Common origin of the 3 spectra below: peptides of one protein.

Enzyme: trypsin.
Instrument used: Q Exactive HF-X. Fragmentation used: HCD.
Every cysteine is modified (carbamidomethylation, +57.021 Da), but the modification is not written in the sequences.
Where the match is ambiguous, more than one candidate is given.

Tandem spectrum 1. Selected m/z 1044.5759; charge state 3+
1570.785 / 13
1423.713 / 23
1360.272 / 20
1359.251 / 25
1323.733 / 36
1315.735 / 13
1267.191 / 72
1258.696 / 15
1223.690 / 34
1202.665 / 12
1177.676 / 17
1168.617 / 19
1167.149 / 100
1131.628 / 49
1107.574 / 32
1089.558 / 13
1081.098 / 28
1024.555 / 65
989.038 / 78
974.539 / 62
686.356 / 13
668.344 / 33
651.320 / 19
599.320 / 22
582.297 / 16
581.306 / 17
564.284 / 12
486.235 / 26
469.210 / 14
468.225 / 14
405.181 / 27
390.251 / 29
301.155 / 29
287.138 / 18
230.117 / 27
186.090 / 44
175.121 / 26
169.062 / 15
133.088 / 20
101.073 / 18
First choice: GQTQALSIATLAPLGEHQIIDGLGLEDSKR (99%)
Labelled peaks:
1570.785 / 13 <?>
1423.713 / 23 <?>
1360.272 / 20 <?>
1359.251 / 25 <y26++>
1323.733 / 36 <y25++>
1315.735 / 13 <y12>
1267.191 / 72 <y24++>
1258.696 / 15 <y24-NH3++>
1223.690 / 34 <y23++>
1202.665 / 12 <y11>
1177.676 / 17 <?>
1168.617 / 19 <?>
1167.149 / 100 <y22++>
1131.628 / 49 <y21++>
1107.574 / 32 <?>
1089.558 / 13 <y10>
1081.098 / 28 <y20++>
1024.555 / 65 <y19++>
989.038 / 78 <y18++>
974.539 / 62 <y9>
686.356 / 13 <b7>
668.344 / 33 <b7-H2O>
651.320 / 19 <?>
599.320 / 22 <b6>
582.297 / 16 <b6-NH3>
581.306 / 17 <b6-H2O>
564.284 / 12 <?>
486.235 / 26 <b5>
469.210 / 14 <b5-NH3>
468.225 / 14 <b5-H2O>
405.181 / 27 <?>
390.251 / 29 <y3>
301.155 / 29 <int TQA>
287.138 / 18 <b3>
230.117 / 27 <int QT>
186.090 / 44 <b2>
175.121 / 26 <y1>
169.062 / 15 <b2-NH3>
133.088 / 20 <?>
101.073 / 18 <imm. Q>

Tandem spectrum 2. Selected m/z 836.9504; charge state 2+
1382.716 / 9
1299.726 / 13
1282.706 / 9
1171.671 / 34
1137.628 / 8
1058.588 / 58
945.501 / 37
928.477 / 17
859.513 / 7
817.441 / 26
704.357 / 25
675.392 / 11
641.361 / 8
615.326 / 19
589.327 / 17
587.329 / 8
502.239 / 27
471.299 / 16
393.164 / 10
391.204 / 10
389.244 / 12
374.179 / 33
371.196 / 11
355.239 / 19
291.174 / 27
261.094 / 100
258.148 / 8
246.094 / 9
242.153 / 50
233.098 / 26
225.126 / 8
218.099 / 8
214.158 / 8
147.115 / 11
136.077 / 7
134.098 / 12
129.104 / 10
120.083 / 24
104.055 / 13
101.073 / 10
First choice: MEIQLLQIDAELEK (90%)
Labelled peaks:
1382.716 / 9 <?>
1299.726 / 13 <y11>
1282.706 / 9 <y11-NH3>
1171.671 / 34 <y10>
1137.628 / 8 <?>
1058.588 / 58 <y9>
945.501 / 37 <y8>
928.477 / 17 <y8-NH3>
859.513 / 7 <?>
817.441 / 26 <y7>
704.357 / 25 <y6>
675.392 / 11 <?>
641.361 / 8 <y11-H2O++>
615.326 / 19 <b5>
589.327 / 17 <y5>
587.329 / 8 <a5>
502.239 / 27 <b4>
471.299 / 16 <?>
393.164 / 10 <?>
391.204 / 10 <?>
389.244 / 12 <y3>
374.179 / 33 <b3>
371.196 / 11 <int EIQ>
355.239 / 19 <int IQL>
291.174 / 27 <?>
261.094 / 100 <b2>
258.148 / 8 <y2-H2O>
246.094 / 9 <?>
242.153 / 50 <int IQ>
233.098 / 26 <a2>
225.126 / 8 <?>
218.099 / 8 <?>
214.158 / 8 <int IQ-CO>
147.115 / 11 <y1>
136.077 / 7 <?>
134.098 / 12 <?>
129.104 / 10 <y1-H2O>
120.083 / 24 <?>
104.055 / 13 <imm. M>
101.073 / 10 <imm. Q>

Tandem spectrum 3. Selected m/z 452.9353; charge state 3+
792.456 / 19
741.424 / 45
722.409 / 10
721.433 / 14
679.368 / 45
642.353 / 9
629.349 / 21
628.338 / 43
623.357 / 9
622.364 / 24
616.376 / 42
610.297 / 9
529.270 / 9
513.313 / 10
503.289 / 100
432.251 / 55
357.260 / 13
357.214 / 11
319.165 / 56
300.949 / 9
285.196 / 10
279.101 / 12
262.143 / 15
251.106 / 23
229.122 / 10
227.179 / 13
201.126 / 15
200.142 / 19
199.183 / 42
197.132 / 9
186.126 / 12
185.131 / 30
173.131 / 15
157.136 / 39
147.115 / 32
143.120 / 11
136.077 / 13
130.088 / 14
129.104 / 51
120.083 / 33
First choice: VGKVEDILALGDK (99%)
Labelled peaks:
792.456 / 19 <?>
741.424 / 45 <b7>
722.409 / 10 <?>
721.433 / 14 <?>
679.368 / 45 <?>
642.353 / 9 <?>
629.349 / 21 <?>
628.338 / 43 <b6>
623.357 / 9 <?>
622.364 / 24 <?>
616.376 / 42 <y6>
610.297 / 9 <?>
529.270 / 9 <?>
513.313 / 10 <b5>
503.289 / 100 <y5>
432.251 / 55 <y4>
357.260 / 13 <?>
357.214 / 11 <?>
319.165 / 56 <y3>
300.949 / 9 <?>
285.196 / 10 <b3>
279.101 / 12 <?>
262.143 / 15 <y2>
251.106 / 23 <?>
229.122 / 10 <int VE>
227.179 / 13 <int IL>
201.126 / 15 <int VE-CO>
200.142 / 19 <?>
199.183 / 42 <int IL-CO>
197.132 / 9 <?>
186.126 / 12 <int GK>
185.131 / 30 <int LA>
173.131 / 15 <?>
157.136 / 39 <int LA-CO>
147.115 / 32 <y1>
143.120 / 11 <?>
136.077 / 13 <?>
130.088 / 14 <y1-NH3>
129.104 / 51 <a2>
120.083 / 33 <?>

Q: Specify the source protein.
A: Polyribonucleotide nucleotidyltransferase (pnp, A0AAW9JXG9, Carnobacterium maltaromaticum).

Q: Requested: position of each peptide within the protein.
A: MEIQLLQIDAELEK (230-243), GQTQALSIATLAPLGEHQIIDGLGLEDSKR (350-379), VGKVEDILALGDK (663-675).

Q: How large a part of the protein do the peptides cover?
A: The peptides include 57 of the 704 residues of the protein (8%).